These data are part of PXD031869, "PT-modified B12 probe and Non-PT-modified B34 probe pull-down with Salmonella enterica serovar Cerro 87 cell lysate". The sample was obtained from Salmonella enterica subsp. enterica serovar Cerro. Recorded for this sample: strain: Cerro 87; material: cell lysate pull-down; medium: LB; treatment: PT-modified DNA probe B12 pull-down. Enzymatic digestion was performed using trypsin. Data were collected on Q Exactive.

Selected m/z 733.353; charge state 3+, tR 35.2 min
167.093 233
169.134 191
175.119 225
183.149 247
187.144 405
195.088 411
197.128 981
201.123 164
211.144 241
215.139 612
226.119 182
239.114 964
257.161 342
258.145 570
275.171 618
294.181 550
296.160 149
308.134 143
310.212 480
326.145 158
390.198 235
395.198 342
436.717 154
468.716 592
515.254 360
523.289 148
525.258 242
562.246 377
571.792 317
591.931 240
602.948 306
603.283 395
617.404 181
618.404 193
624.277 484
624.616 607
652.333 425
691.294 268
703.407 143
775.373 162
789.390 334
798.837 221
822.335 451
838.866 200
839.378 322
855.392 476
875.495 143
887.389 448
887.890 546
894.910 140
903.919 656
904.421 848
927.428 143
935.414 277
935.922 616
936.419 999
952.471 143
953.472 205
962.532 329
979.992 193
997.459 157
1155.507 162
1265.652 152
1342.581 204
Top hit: LTLPPGATVEHM[+15.9949]LMEGDDQK
Probability: 0.99
Measured neutral mass: 2197.037 Da
Assignments: 275.171: y2 | 390.198: y3 | 562.246: y5 | 691.294: y6 | 822.335: y7 | 935.414: y8 | 838.866: y15^2 | 887.389: y16^2 | 935.922: y17^2 | 624.277: y17^3 | 215.139: b2 | 257.161: y2-H2O | 258.145: y2-NH3 | 1155.507: y10-CH4SO | 855.392: y16-CH4SO^2 | 903.919: y17-CH4SO^2 | 197.128: b2-H2O | 310.212: b3-H2O | 187.144: a2 | 226.119: internal PGA | 523.289: internal PPGATV | 624.616: y17^3 iso1 | 887.890: y16^2 iso1 | 904.421: y17-CH4SO^2 iso1 | 936.419: y17^2 iso1